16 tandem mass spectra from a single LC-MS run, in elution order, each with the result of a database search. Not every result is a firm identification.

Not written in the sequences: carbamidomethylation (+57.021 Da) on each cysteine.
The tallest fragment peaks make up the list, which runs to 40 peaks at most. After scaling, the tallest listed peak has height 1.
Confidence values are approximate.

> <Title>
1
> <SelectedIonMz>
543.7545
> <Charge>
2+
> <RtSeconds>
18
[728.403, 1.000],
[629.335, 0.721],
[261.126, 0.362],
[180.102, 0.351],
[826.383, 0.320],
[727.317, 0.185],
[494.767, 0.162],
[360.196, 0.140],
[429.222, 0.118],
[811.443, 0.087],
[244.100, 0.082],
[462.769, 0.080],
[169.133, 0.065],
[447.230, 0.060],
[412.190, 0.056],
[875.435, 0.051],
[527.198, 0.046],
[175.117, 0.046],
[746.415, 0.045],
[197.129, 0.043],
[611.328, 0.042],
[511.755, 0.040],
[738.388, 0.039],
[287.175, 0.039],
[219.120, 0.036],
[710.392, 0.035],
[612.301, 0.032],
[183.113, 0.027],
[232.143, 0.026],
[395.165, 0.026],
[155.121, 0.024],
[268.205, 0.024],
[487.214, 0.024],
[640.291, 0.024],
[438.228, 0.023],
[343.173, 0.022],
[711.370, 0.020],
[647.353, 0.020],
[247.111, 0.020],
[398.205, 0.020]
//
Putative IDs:
1. LM[Oxidation]VSLS[Phospho]QGR, high, 95%
Modifications: oxidation on M2 and phosphorylation on S6 | Chemical formula: C41H76N13O17PS | Monoisotopic mass: 1085.4940 Da | Precursor error: +0.4 ppm | Residues whose order the peaks leave open: none
Ion assignments: [(175.117, "y1"), (232.143, "y2"), (527.198, "y4"), (640.291, "y5"), (826.383, "y7"), (487.214, "y8(2+)"), (261.126, "b2"), (360.196, "b3"), (447.230, "b4"), (727.317, "b6"), (343.173, "y3-17"), (728.403, "y7-98"), (875.435, "y8-98"), (438.228, "y8-98(2+)"), (197.129, "b2-64"), (429.222, "b4-18"), (629.335, "b6-98"), (494.767, "precursor-98(2+)"), (511.755, "precursor-64(2+)"), (247.111, "internal-M[Oxidation]V")]

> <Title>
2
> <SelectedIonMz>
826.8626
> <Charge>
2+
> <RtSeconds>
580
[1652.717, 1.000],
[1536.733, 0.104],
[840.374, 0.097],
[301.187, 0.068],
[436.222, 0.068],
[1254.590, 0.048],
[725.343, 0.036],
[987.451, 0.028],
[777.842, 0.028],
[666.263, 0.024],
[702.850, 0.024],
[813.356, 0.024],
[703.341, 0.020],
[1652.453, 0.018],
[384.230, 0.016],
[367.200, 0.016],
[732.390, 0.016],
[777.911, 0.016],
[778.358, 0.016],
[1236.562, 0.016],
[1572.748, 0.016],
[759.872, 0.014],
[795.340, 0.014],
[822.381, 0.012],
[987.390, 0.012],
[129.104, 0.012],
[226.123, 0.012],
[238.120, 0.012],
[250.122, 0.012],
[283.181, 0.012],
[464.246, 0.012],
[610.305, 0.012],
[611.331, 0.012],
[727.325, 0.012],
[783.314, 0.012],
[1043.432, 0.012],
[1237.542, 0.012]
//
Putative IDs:
1. PPSTVQDDFPST[Phospho]PGK, moderate, 75%
2. PPSTVQDDFPS[Phospho]TPGK, very low, 15%
Too few site-determining ions to place the modification firmly.
Ion assignments, taking the likeliest candidate: [(301.187, "y3"), (813.356, "y7"), (725.343, "b7"), (840.374, "b8"), (987.451, "b9"), (129.104, "y1-18"), (795.340, "y7-18"), (464.246, "b5-18"), (1652.717, "precursor")]

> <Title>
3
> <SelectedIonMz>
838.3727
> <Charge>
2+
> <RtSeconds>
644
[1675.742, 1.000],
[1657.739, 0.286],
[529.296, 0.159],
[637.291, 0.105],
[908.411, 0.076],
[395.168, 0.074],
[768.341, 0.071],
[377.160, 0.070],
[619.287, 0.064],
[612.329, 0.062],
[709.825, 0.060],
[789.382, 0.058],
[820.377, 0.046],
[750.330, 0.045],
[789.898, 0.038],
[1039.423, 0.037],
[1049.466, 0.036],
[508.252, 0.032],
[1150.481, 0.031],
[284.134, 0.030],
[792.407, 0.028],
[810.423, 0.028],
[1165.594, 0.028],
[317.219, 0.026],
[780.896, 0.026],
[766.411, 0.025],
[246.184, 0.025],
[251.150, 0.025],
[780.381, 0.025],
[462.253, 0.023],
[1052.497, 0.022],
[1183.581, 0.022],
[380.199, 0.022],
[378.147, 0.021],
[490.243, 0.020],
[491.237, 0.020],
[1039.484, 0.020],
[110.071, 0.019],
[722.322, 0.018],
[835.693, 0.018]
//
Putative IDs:
1. EQHLEMPTT[Phospho]PDAVK, high, 95%
2. EQHLEMPT[Phospho]TPDAVK, very low, 5%
Too few site-determining ions to place the modification firmly.
Modifications: phosphorylation on T9 | Chemical formula: C68H111N18O27PS | Monoisotopic mass: 1674.7324 Da | Precursor error: -0.9 ppm | Residues whose order the peaks leave open: E1-Q2, P7-T9, P10-D11, V13-K14
Ion assignments, taking the likeliest candidate: [(246.184, "y2"), (317.219, "y3"), (529.296, "y5"), (908.411, "y8"), (709.825, "y12(2+)"), (395.168, "b3"), (508.252, "b4"), (637.291, "b5"), (768.341, "b6"), (612.329, "y6-98"), (810.423, "y8-98"), (1150.481, "y10-18"), (377.160, "b3-18"), (378.147, "b3-17"), (490.243, "b4-18"), (619.287, "b5-18"), (750.330, "b6-18"), (1049.466, "b9-98"), (789.382, "precursor-98(2+)"), (1675.742, "precursor"), (110.071, "imm. H")]

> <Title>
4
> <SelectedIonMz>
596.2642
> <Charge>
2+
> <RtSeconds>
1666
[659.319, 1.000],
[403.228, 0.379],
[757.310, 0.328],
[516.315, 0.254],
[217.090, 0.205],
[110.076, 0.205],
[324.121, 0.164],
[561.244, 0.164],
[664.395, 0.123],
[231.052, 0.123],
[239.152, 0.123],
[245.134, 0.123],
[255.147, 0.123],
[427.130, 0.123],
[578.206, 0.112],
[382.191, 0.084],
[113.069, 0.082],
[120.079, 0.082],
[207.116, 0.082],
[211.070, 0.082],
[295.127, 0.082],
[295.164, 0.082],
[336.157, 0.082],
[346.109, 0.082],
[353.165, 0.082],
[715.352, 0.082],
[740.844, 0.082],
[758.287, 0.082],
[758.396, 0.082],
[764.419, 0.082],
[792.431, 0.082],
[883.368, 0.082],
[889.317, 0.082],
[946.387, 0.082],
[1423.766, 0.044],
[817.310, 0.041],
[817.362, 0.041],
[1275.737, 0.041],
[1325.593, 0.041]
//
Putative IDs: no reliable match

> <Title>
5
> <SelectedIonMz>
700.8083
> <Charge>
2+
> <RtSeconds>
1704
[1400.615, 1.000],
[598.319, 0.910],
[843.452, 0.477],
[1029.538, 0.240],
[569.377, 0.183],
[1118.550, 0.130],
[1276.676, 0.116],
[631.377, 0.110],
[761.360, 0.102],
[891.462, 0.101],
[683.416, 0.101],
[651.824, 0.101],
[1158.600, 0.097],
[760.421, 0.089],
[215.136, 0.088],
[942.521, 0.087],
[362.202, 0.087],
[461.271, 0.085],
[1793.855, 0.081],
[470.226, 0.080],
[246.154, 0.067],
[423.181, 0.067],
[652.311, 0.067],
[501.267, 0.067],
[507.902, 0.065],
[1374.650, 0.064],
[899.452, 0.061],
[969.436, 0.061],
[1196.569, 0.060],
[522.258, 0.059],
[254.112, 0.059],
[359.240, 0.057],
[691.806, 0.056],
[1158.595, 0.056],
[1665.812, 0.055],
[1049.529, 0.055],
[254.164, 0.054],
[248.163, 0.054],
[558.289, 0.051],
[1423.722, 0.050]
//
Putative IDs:
1. S[Phospho]PSGTMEGIVNTK, low, 55%
2. SPS[Phospho]GTMEGIVNTK, low, 40%
Too few site-determining ions to place the modification firmly.
Ion assignments, taking the likeliest candidate: [(248.163, "y2"), (362.202, "y3"), (461.271, "y4"), (631.377, "y6"), (760.421, "y7"), (891.462, "y8"), (1049.529, "y10"), (1118.550, "y11-18"), (254.112, "b3-98"), (651.824, "precursor-98(2+)"), (691.806, "precursor-18(2+)"), (1400.615, "precursor")]

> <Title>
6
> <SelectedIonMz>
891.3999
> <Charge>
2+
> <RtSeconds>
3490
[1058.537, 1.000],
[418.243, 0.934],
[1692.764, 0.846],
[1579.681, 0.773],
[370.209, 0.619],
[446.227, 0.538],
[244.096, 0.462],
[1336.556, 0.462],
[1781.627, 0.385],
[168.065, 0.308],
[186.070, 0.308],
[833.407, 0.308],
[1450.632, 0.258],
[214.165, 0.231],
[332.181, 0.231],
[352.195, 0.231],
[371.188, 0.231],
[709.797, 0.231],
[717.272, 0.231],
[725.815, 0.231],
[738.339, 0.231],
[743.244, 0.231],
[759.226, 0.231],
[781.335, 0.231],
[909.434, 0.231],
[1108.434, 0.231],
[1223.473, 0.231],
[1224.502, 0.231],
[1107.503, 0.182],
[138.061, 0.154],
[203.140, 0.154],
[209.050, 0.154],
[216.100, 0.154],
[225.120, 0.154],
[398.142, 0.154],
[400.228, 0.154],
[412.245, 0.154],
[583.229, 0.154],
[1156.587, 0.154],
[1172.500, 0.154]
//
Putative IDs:
1. QLQGPGTS[Phospho]SATDLNELA, very low, 35%
2. QLQGPGTSS[Phospho]ATDLNELA, very low, 25%
3. QLQGPGT[Phospho]SSATDLNELA, very low, 20%
4. QLQGPGTSSAT[Phospho]DLNELA, very low, 10%
Too few site-determining ions to place the modification firmly.
Ion assignments, taking the likeliest candidate: [(203.140, "y2"), (332.181, "y3"), (446.227, "y4"), (370.209, "b3"), (1223.473, "b12"), (1336.556, "b13"), (1450.632, "b14"), (1579.681, "b15"), (1692.764, "b16"), (225.120, "b2-17"), (352.195, "b3-18"), (909.434, "b10-98")]

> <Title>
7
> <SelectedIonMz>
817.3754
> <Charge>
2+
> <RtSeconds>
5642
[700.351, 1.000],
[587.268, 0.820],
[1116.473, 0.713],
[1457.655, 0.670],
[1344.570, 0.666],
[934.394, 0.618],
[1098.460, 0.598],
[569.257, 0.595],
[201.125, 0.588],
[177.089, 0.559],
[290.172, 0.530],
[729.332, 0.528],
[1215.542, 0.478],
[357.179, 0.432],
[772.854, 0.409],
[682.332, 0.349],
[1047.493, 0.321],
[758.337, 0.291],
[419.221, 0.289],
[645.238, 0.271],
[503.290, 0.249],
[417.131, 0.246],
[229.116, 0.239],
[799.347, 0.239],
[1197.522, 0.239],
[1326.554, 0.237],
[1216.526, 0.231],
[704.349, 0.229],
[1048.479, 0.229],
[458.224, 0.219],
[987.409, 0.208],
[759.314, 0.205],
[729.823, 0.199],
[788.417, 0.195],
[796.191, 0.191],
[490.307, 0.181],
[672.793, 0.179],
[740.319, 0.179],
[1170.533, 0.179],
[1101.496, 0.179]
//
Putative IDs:
1. DLQTEIDDGEVEISA, very high, 99%
Modifications: none | Chemical formula: C67H108N16O31 | Monoisotopic mass: 1632.7366 Da | Precursor error: -0.2 ppm | Residues whose order the peaks leave open: D1-L2, S14-A15
Ion assignments: [(177.089, "y2"), (290.172, "y3"), (419.221, "y4"), (704.349, "y7"), (934.394, "y9"), (1047.493, "y10"), (229.116, "b2"), (357.179, "b3"), (458.224, "b4"), (587.268, "b5"), (700.351, "b6"), (987.409, "b9"), (1116.473, "b10"), (1215.542, "b11"), (1344.570, "b12"), (1457.655, "b13"), (569.257, "b5-18"), (682.332, "b6-18"), (1098.460, "b10-18"), (1197.522, "b11-18"), (1326.554, "b12-18"), (201.125, "a2")]

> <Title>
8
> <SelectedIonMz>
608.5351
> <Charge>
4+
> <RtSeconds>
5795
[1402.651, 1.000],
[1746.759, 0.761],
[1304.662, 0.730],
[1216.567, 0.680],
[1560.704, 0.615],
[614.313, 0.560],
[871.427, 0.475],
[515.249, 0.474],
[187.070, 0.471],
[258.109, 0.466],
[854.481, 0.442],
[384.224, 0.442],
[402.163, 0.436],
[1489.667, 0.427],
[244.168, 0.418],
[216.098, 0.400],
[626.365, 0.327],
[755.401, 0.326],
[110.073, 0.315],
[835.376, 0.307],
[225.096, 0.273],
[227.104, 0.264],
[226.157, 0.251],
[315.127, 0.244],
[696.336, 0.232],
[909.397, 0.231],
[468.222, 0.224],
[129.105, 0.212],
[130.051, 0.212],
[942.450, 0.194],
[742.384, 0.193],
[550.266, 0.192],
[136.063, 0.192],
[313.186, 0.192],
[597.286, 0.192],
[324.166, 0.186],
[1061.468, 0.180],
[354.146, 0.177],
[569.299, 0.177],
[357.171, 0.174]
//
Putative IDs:
1. ISQGEVAGEASPESHVENKAS[Phospho]PK, very high, 99%
Modifications: phosphorylation on S21 | Chemical formula: C98H160N29O41P | Monoisotopic mass: 2430.1064 Da | Precursor error: +2.0 ppm | Residues whose order the peaks leave open: I1-E5, P12-S21, P22-K23
Ion assignments: [(244.168, "y2"), (1402.651, "y12"), (468.222, "y12(3+)"), (1489.667, "y13"), (1560.704, "y14"), (1746.759, "y16"), (909.397, "y17(2+)"), (515.249, "b5"), (614.313, "b6"), (742.384, "b8"), (871.427, "b9"), (942.450, "b10"), (226.157, "y2-18"), (313.186, "y3-98"), (384.224, "y4-98"), (626.365, "y6-98"), (755.401, "y7-98"), (835.376, "y7-18"), (854.481, "y8-98"), (1304.662, "y12-98"), (696.336, "y13-98(2+)"), (597.286, "b6-17"), (187.070, "internal-GE"), (216.098, "internal-SQ"), (227.104, "internal-PE"), (258.109, "internal-AGE"), (324.166, "internal-SHV"), (402.163, "internal-SQGE"), (550.266, "internal-PESHV"), (110.073, "imm. H")]

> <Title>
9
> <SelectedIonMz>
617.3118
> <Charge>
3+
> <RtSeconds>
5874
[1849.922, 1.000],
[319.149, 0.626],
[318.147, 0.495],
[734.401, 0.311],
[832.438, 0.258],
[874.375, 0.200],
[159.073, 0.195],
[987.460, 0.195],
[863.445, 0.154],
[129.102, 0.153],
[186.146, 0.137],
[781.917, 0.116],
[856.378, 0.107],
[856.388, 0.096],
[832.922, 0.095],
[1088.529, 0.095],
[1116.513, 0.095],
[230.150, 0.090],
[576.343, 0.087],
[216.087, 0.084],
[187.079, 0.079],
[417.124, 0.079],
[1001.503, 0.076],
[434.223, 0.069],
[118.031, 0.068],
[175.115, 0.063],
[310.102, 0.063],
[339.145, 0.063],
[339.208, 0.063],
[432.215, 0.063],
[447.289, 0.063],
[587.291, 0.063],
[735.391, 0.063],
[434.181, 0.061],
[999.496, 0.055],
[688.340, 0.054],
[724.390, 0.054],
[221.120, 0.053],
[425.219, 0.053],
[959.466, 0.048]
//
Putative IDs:
1. DATDDRVTIESAEATKK, very high, 99%
Modifications: none | Chemical formula: C75H128N22O32 | Monoisotopic mass: 1848.9065 Da | Precursor error: +3.8 ppm | Residues whose order the peaks leave open: D1-A2, D5-T8, S11-A12, A14-K17
Ion assignments: [(447.289, "y4"), (576.343, "y5"), (734.401, "y7"), (863.445, "y8"), (724.390, "y13(2+)"), (781.917, "y14(2+)"), (832.438, "y15(2+)"), (874.375, "b8"), (987.460, "b9"), (1116.513, "b10"), (129.102, "y1-18"), (856.378, "b8-18")]

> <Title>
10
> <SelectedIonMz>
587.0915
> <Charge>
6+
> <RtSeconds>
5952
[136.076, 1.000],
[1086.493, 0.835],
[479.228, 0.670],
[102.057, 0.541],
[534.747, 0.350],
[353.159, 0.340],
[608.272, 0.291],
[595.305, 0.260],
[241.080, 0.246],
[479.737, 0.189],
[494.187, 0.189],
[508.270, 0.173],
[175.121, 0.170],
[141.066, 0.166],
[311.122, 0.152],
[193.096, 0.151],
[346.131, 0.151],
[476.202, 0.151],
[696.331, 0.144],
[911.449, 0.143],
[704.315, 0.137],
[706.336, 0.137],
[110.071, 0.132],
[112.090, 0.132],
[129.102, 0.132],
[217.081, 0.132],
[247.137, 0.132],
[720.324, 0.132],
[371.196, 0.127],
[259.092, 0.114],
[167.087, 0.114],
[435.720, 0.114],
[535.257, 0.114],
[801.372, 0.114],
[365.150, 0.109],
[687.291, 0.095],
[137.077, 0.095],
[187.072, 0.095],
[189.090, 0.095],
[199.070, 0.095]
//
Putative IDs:
1. SGYGEEEESGYREPKPTYNEEESEESGHRR, high, 90%
Modifications: none | Chemical formula: C145H213N43O60 | Monoisotopic mass: 3516.4938 Da | Precursor error: +3.3 ppm | Residues whose order the peaks leave open: S1-G4, E6-Y18, N19-E20, E25-R29
Ion assignments: [(175.121, "y1"), (371.196, "y6(2+)"), (435.720, "y7(2+)"), (479.228, "y8(2+)"), (1086.493, "y9"), (608.272, "y10(2+)"), (365.150, "b4"), (494.187, "b5"), (687.291, "b18(3+)"), (508.270, "y4-17"), (595.305, "y5-17"), (534.747, "y9-18(2+)"), (187.072, "internal-GE"), (199.070, "internal-ES-18"), (217.081, "internal-ES"), (259.092, "internal-EE"), (102.057, "imm. E"), (110.071, "imm. H"), (136.076, "imm. Y")]

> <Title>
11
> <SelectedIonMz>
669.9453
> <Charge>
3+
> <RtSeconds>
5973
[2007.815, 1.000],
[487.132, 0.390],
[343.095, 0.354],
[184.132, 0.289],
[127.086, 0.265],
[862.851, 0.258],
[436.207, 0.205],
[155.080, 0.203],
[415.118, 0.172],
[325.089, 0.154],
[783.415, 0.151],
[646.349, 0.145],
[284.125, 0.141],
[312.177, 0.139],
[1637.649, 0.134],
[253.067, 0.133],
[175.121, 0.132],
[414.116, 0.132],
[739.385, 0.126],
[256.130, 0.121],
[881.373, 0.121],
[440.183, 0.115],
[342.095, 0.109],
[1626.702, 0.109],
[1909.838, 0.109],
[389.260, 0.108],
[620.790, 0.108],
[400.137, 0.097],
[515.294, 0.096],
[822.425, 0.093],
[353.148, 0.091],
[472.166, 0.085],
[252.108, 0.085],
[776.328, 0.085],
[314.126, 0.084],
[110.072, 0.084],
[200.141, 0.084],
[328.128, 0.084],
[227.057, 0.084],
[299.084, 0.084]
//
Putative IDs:
1. GPESSNSSSFM[Oxidation]HSTS[Phospho]LTR, low, 40%
2. GPESSNSSSFM[Oxidation]HST[Phospho]SLTR, very low, 20%
3. GPESSNSSSFM[Oxidation]HS[Phospho]TSLTR, very low, 20%
4. GPESSNSSSFM[Oxidation]HSTSLT[Phospho]R, very low, 10%
Too few site-determining ions to place the modification firmly.
Ion assignments, taking the likeliest candidate: [(175.121, "y1"), (881.373, "y7"), (1637.649, "y14"), (862.851, "y15(2+)"), (155.080, "b2"), (284.125, "b3"), (646.349, "y6-98"), (783.415, "y7-98"), (1626.702, "y15-98"), (353.148, "b4-18"), (440.183, "b5-18"), (127.086, "a2"), (256.130, "a3"), (2007.815, "precursor"), (110.072, "imm. H")]

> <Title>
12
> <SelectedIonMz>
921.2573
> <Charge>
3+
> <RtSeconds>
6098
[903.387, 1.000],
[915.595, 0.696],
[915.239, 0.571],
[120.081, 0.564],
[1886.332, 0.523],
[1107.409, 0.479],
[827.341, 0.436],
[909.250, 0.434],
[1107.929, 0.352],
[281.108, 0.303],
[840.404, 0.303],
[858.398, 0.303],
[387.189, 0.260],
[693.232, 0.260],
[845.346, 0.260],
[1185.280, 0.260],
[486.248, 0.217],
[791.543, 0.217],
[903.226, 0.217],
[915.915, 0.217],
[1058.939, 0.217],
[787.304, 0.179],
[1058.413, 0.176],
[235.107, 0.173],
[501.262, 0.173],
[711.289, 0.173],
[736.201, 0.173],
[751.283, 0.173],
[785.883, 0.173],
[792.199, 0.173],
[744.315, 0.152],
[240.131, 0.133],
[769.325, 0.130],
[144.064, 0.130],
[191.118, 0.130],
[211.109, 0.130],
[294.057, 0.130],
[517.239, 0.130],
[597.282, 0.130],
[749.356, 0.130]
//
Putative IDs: no reliable match

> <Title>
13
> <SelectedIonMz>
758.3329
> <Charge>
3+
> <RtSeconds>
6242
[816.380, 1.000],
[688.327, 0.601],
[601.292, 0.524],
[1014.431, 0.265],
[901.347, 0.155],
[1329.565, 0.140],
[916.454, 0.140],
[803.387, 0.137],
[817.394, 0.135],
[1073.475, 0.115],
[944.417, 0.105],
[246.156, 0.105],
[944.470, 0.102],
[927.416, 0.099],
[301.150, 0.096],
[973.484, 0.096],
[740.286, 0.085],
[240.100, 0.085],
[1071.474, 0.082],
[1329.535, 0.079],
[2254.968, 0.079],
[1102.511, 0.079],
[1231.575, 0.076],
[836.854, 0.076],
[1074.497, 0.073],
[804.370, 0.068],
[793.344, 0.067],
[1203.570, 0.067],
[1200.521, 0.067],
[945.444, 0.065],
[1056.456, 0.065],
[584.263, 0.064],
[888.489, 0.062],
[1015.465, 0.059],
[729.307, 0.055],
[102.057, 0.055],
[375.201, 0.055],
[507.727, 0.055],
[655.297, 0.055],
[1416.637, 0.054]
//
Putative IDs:
1. RVYS[Phospho]NSNLGEEQGASPEEAR, low, 60%
2. RVYSNS[Phospho]NLGEEQGASPEEAR, very low, 35%
Too few site-determining ions to place the modification firmly.
Ion assignments, taking the likeliest candidate: [(246.156, "y2"), (375.201, "y3"), (601.292, "y5"), (301.150, "y5(2+)"), (688.327, "y6"), (816.380, "y8"), (1073.475, "y10"), (901.347, "b7"), (1014.431, "b8"), (507.727, "b8(2+)"), (1071.474, "b9"), (1200.521, "b10"), (1329.535, "b11"), (729.307, "b12(2+)"), (793.344, "b14(2+)"), (836.854, "b15(2+)"), (584.263, "y5-17"), (927.416, "y9-17"), (1056.456, "y10-17"), (803.387, "b7-98"), (916.454, "b8-98"), (973.484, "b9-98"), (1102.511, "b10-98"), (1231.575, "b11-98"), (1416.637, "b13-98")]

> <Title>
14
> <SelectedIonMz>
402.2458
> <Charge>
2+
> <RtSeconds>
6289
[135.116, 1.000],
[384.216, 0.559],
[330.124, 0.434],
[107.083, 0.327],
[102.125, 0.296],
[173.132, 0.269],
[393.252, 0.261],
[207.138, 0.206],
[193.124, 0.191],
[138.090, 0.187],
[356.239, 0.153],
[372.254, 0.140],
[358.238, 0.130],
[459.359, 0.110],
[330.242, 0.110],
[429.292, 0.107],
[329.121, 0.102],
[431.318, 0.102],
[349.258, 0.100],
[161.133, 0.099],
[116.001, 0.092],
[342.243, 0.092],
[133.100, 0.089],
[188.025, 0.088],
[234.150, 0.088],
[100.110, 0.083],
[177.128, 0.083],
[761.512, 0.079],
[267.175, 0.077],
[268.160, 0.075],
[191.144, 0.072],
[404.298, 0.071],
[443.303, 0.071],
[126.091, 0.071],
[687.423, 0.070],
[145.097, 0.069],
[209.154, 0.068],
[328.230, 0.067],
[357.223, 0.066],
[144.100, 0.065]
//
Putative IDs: no peptide assigned

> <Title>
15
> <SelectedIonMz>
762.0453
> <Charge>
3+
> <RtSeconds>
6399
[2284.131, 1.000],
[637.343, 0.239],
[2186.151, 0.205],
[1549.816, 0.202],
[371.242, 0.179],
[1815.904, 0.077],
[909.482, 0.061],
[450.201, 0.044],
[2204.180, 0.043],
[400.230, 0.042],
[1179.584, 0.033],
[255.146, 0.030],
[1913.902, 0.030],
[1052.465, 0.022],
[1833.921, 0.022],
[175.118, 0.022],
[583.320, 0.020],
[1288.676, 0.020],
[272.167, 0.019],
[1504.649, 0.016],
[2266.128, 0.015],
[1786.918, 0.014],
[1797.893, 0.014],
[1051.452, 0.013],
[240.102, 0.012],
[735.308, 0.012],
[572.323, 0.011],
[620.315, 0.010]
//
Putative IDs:
1. VGSRPGT[Phospho]PGGVSSRPQTPDVPR, high, 85%
Modifications: phosphorylation on T7 | Chemical formula: C92H155N32O34P | Monoisotopic mass: 2283.1121 Da | Precursor error: +0.9 ppm | Residues whose order the peaks leave open: V1-R4, P5-T7, P8-V11, S12-R14, P15-T17, P18-D19
Ion assignments: [(175.118, "y1"), (272.167, "y2"), (371.242, "y3"), (583.320, "y5"), (909.482, "y8"), (620.315, "y11(2+)"), (1549.816, "y15"), (400.230, "b4"), (735.308, "b7"), (1913.902, "b19"), (255.146, "y2-17"), (1786.918, "y18-98"), (637.343, "b7-98"), (1815.904, "b19-98"), (2284.131, "precursor")]

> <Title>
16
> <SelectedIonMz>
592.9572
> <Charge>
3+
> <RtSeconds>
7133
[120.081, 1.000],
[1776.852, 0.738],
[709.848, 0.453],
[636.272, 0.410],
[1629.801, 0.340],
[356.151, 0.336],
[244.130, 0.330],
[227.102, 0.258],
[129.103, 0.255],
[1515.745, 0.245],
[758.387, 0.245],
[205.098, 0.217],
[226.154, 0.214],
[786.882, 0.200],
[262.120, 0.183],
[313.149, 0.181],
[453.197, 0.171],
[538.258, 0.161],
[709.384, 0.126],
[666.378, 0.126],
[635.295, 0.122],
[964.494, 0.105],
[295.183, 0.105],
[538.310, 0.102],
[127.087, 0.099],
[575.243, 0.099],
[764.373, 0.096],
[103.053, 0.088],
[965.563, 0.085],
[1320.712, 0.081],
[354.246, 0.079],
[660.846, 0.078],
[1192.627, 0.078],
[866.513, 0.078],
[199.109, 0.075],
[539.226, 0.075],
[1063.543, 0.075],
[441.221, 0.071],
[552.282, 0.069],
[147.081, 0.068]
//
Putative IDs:
1. GFGPGS[Phospho]RIIIT[Phospho]TRNK, very low, 25%
2. GFGPGSRIIIT[Phospho]T[Phospho]RNK, very low, 20%
3. GFGPGS[Phospho]RIIITT[Phospho]RNK, very low, 15%
Too few site-determining ions to place the modification firmly.
Ion assignments, taking the likeliest candidate: [(709.848, "y11(2+)"), (1515.745, "y12"), (758.387, "y12(2+)"), (786.882, "y13(2+)"), (205.098, "b2"), (262.120, "b3"), (129.103, "y1-18"), (244.130, "y2-17"), (1320.712, "y11-98"), (709.384, "y12-98(2+)"), (1776.852, "precursor"), (120.081, "imm. F")]

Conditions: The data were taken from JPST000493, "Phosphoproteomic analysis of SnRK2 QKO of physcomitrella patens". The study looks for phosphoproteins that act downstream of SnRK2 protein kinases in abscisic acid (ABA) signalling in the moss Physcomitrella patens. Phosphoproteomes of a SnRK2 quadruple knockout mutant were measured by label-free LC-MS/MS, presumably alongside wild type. Phosphopeptide analysis by LC-MS/MS on a TripleTOF 5600; identification with Mascot and label-free quantification with Skyline. Recorded for this sample: organism: Physcomitrella patens. Digestion: trypsin. MS/MS acquired on TripleTOF 5600.